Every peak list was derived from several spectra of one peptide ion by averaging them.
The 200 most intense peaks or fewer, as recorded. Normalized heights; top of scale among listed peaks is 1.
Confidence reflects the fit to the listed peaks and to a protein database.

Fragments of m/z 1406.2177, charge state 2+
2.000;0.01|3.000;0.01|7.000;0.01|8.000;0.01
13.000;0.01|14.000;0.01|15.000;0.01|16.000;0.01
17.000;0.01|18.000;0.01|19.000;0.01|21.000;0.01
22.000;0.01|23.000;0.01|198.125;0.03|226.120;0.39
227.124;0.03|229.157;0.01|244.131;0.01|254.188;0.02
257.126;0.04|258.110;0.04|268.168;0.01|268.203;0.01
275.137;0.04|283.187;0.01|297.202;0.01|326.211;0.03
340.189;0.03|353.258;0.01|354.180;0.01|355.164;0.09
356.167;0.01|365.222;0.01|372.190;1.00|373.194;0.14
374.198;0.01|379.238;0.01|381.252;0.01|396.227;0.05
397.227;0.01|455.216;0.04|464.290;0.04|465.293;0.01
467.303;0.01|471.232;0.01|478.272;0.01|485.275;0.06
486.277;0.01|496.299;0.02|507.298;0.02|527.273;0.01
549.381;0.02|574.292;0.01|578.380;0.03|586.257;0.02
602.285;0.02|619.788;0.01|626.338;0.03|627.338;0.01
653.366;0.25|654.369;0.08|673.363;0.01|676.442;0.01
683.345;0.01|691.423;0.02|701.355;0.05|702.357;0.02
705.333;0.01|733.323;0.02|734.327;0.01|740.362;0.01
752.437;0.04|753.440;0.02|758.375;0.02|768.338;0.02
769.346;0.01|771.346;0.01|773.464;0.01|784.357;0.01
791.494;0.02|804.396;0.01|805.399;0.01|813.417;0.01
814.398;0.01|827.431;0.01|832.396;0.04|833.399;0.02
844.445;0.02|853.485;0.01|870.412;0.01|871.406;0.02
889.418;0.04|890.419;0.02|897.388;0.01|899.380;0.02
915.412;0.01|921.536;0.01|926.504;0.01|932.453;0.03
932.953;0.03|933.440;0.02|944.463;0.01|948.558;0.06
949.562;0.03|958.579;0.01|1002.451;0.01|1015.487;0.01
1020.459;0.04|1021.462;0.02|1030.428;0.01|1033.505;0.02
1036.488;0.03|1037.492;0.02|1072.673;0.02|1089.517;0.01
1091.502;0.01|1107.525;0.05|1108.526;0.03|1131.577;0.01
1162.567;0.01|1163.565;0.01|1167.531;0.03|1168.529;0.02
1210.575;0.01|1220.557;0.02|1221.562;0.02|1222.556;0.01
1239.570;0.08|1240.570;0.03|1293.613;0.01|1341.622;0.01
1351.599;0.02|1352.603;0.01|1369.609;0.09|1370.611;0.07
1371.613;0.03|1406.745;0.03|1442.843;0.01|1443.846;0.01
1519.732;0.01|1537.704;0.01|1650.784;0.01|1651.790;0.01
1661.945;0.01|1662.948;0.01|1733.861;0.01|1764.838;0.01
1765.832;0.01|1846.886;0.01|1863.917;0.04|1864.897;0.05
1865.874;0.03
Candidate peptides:
- MPLEDFVGMFAMPALNVPVVPAIPQQ | 0.99
PTMs: none
Molecular formula: C130H203N29O34S3
Theoretical neutral mass: 2810.4209 Da
Explained intensity: 73%
Bonds covered: 17 of 25
Order not shown by the fragments: M1-E4, A11-M12, P13-A14, P18-V19, P21-A22
Assignments: y3 at 372.190, int. PQ at 226.120, y6 at 653.366, y3 13C at 373.194, b12 at 1369.609, y3-17 at 355.164, y6 13C at 654.369, b12 13C at 1370.611, y9 at 948.558, y4 at 485.275, int. PALN at 396.227, int. PLEDFV at 701.355, y7 at 752.437, int. PLED at 455.216, b8 at 889.418, y2 at 275.137, y2-18 at 257.126, int. PVVPA at 464.290, y2-17 at 258.110, b7 at 832.396, b9 at 1020.459, int. PQ-28 at 198.125, int. PQ 13C at 227.124, b10 at 1167.531, y9 13C at 949.562, b12 13C2 at 1371.613, int. PLE at 340.189, int. PLEDF at 602.285, b11-18 at 1220.557, b10 13C at 1168.529, b6 at 733.323, b8 13C at 890.419, b9 13C at 1021.462, b12-18 at 1351.599, int. PAIPQ at 507.298, b8-18 at 871.406, b7 13C at 833.399, b11-18 13C at 1221.562, int. PLEDFV 13C at 702.357, b5 at 586.257, y7 13C at 753.440, int. VPAI at 381.252, y14 at 1442.843, y3-18 at 354.180, y3 13C2 at 374.198, b12-18 13C at 1352.603, b15 at 1650.784, y4 13C at 486.277, b17-17 at 1846.886, b14 at 1537.704, b16 at 1764.838, y14 13C at 1443.846, b16 13C at 1765.832, b15 13C at 1651.790, y3-17 13C at 356.167, int. VPA at 268.168, a7 at 804.396, b11-18 13C2 at 1222.556, b6 13C at 734.327, int. PALN 13C at 397.227, b9-18 at 1002.451, b4 at 471.232, int. PVVPA 13C at 465.293, a6 at 705.333, a12 at 1341.622, int. PAIP at 379.238, a7 13C at 805.399

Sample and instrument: The sample material stems from Escherichia coli. Tandem mass spectra were obtained by HCD.